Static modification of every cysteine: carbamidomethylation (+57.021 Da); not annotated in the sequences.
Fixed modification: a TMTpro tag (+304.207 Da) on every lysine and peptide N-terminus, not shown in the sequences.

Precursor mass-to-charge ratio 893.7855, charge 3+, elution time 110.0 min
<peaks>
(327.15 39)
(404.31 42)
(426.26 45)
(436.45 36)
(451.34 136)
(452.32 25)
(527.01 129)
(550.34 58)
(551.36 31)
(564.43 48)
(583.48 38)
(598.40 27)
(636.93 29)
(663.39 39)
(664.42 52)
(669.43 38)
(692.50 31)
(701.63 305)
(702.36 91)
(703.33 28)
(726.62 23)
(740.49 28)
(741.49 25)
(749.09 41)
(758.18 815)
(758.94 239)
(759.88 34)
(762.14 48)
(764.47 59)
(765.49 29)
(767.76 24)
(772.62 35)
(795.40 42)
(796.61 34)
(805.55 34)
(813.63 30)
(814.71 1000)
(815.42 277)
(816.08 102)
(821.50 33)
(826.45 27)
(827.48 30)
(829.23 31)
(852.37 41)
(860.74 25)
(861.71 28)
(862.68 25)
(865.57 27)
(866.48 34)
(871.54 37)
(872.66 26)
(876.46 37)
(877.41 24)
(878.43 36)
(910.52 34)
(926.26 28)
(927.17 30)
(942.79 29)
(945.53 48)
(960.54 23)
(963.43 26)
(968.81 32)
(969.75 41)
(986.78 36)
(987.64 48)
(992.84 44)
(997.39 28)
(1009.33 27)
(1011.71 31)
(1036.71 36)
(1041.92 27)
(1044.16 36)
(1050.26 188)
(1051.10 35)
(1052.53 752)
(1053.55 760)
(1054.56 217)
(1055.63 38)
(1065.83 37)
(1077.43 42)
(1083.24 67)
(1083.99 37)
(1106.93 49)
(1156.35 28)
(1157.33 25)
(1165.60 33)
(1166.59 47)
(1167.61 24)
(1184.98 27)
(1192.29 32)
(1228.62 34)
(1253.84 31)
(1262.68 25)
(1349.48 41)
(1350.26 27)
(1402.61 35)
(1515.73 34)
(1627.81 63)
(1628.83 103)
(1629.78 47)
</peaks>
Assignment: VFIMDSCDELIPEYLN[+0.9840]FIR
Reliability: weak
Matched peaks: 404.31 -> b1, 527.01 -> y8 2+, 550.34 -> y4, 583.48 -> y9 2+, 663.39 -> y5, 664.42 -> b3, 701.63 -> b9 2+, 758.18 -> b10 2+, 795.40 -> b4, 814.71 -> b11 2+, 826.45 -> y6, 910.52 -> b5, 997.39 -> b6, 1052.53 -> y8, 1165.60 -> y9, 1627.81 -> b11

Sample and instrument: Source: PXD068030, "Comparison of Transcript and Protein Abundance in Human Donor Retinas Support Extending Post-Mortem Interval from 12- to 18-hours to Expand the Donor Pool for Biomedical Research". Origin (species): Homo sapiens. Sample details: material: retina (macular punch inferior to fovea); mixed in multiplex: post-mortem interval 12 h and 18 h, 7 donors; fraction: high pH fraction 27% acetonitrile. The peptides come from proteins digested with trypsin. The measurements used Orbitrap Eclipse as the mass spectrometer and CID for fragmentation. The fragment scans are low resolution (about ±0.5 m/z).